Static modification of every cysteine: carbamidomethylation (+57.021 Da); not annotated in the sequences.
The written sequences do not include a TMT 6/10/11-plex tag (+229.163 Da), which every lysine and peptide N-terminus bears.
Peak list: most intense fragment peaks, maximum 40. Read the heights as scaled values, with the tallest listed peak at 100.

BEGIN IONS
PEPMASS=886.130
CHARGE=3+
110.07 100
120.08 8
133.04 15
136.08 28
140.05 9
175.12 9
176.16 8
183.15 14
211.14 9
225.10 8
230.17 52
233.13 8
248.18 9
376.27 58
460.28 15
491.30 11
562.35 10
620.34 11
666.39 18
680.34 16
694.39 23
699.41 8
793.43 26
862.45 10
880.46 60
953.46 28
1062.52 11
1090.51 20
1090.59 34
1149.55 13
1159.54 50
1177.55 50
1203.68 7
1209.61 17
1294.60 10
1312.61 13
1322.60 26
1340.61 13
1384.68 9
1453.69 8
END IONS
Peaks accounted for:
376.27	y1
491.30	y2
620.34	y3
880.46	y5
1090.59	y7
1203.68	y8
680.34	b4
793.43	b5
953.46	b6
1090.51	b7
1177.55	b8
1340.61	b9
1453.69	b10
862.45	y5-H2O
1159.54	b8-H2O
1322.60	b9-H2O
1062.52	a7
1149.55	a8
1312.61	a9
183.15	internal LP-CO
211.14	internal LP
225.10	internal HS
110.07	Imm-H
133.04	Imm-C(cam)
136.08	Imm-Y
230.17	tag ion
Candidates, best first: {"DATYLCHSYILPLPYEDK": 0.99}
Elemental formula: C117[13C]8H188N24[15N]2O35S
Monoisotopic mass: 2655.3660 Da
Bond coverage: 12 of 17
Source protein: Mab-21-like HhH/H2TH-like domain-containing protein (NEMVEDRAFT_v1g199927, A7RP02)
Protein positions: 143-160
Measured neutral mass: 2655.368 Da

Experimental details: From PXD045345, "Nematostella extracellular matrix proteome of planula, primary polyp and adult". Material from Nematostella vectensis was analysed. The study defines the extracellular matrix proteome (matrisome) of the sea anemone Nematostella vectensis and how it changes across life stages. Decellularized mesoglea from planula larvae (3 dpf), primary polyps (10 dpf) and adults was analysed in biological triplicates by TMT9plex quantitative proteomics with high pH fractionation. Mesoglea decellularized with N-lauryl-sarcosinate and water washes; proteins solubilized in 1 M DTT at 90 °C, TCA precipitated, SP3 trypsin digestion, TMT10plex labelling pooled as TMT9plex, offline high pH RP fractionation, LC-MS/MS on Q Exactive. Sample details: material: decellularized mesoglea (extracellular matrix). Protease used: trypsin. The spectra were recorded on Q Exactive.